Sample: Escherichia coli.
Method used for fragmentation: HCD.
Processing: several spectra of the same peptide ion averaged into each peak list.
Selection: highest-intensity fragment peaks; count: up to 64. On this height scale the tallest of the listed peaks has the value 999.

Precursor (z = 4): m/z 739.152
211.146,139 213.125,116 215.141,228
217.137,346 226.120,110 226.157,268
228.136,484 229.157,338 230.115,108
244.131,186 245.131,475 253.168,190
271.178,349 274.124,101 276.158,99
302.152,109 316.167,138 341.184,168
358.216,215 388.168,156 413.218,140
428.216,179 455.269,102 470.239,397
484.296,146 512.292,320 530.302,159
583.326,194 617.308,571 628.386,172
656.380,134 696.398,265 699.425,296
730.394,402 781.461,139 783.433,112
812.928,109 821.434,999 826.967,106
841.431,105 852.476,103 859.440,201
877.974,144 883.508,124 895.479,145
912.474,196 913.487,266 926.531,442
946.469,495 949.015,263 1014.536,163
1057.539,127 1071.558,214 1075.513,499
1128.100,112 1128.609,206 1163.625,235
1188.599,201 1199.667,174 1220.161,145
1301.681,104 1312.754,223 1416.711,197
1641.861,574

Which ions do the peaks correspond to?
int(IP) (211.146), int(PF-CO) (217.137), int(PK) (226.157), int(LN) (228.136), int(KD) (244.131), int(PF) (245.131), b(3)-H2O+ (253.168), b(3)+ (271.178), int(MAA) (274.124), y(2)+ (276.158), int(APF) (316.167), int(PKD) (341.184), int(PFI) (358.216), int(NMAA) (388.168), y(3)+ (413.218), b(9)-NH3++ (455.269), y(4)+ (470.239), y(5)+ (617.308), b(6)+ (628.386), int(PFIALN) (656.380), b(14)-H2O++ (696.398), b(7)+ (699.425), y(6)+ (730.394), y(14)-NH3++ (812.928), y(14)++ (821.434), b(16)++ (826.967), y(7)-H2O+ (841.431), y(7)+ (859.440), y(15)++ (877.974), b(17)++ (883.508), y(16)++ (913.487), y(8)+ (946.469), y(17)++ (949.015), y(18)++ (1014.536), y(19)++ (1071.558), y(9)+ (1075.513), y(20)++ (1128.100), y(20)++ M+1 (1128.609), y(21)++ (1163.625), y(10)+ (1188.599), b(12)+ (1199.667), y(22)++ (1220.161), y(11)+ (1301.681), b(13)+ (1312.754), y(12)+ (1416.711), y(14)+ (1641.861)

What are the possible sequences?
AKAPFIALNMAAIPKDLIESELFGHEK [99%]

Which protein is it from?
DNA-binding transcriptional regulator NtrC (glnG, P0AFB8), residues 188 to 214.

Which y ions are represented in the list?
y2, y3, y4, y5, y6, y7, y8, y9, y10, y11, y12, y14, y15, y16, y17, y18, y19, y20, y21 and y22.

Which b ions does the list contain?
b3, b6, b7, b12, b13, b16 and b17.